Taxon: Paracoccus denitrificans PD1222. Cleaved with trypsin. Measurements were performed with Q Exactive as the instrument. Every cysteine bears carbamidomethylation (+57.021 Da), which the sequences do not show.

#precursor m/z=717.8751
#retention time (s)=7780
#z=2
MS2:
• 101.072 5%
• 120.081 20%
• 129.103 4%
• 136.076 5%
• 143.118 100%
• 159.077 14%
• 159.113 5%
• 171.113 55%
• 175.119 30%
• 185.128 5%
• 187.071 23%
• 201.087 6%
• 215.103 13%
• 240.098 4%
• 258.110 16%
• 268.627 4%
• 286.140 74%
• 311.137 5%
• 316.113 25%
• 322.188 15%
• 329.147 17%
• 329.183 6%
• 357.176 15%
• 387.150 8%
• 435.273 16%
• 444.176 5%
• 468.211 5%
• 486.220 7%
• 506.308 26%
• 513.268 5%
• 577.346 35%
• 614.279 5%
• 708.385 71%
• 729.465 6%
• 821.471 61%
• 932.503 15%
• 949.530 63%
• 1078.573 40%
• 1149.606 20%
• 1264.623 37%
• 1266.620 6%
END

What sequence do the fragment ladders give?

Precursor record: m/z 717.8751 | charge 2+ | neutral mass 1433.736 Da.

y ions, from the C-terminus, starting at water plus a proton (19.018):
y1 175.119: +156.101 = R
y2 322.188: +147.069 = F
y3 435.273: +113.085 = L/I
y4 506.308: +71.035 = A
y5 577.346: +71.038 = A
y6 708.385: +131.039 = M
y7 821.471: +113.086 = L/I
y8 949.530: +128.059 = Q
y9 1078.573: +129.043 = E
y10 1149.606: +71.033 = A
MH+ minus the last y ion: 285.14 = a gap that may be E + R, or V + W (this step gives no order)

In the b series, reading runs from the N-terminus and begins at a proton (1.007):
b2 171.113: +170.106 = a gap that may be A + V, or G + L/I (this step gives no order)
b3 286.140: +115.027 = D
b4 357.176: +71.036 = A
b5 486.220: +129.044 = E
b6 614.279: +128.059 = Q

These steps get as far as (170.106 Da)DAEQLMAALFR, leaving the gaps open. Any L could be I.

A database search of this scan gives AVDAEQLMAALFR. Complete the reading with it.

170.106: AV, 170.106 by calculation
The whole peptide comes to 1433.734 Da, against 1433.736 measured.

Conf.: secure, 99%
Fragment ions:
- 143.118: a2+
- 286.140: b3+
- 708.385: y6+
- 949.530: y8+
- 821.471: y7+
- 171.113: b2+
- 1078.573: y9+
- 577.346: y5+
- 175.119: y1+
- 506.308: y4+
- 316.113: internal-DAE
- 187.071: internal-DA
- 1149.606: y10+
- 120.081: F immonium
- 329.147: internal-AEQ
- 258.110: internal-EQ
- 435.273: y3+
- 932.503: y8-NH3+
- 322.188: y2+
- 357.176: b4+
- 159.077: internal-DA-CO
- 215.103: internal-VD
- 486.220: b5+
- 329.183: a4+
- 201.087: internal-AE
- 614.279: b6+
- 101.072: Q immonium
- 185.128: internal-AL
- 468.211: b5-H2O+
- 311.137: internal-AEQ-H2O
- 444.176: internal-DAEQ
- 240.098: internal-EQ-H2O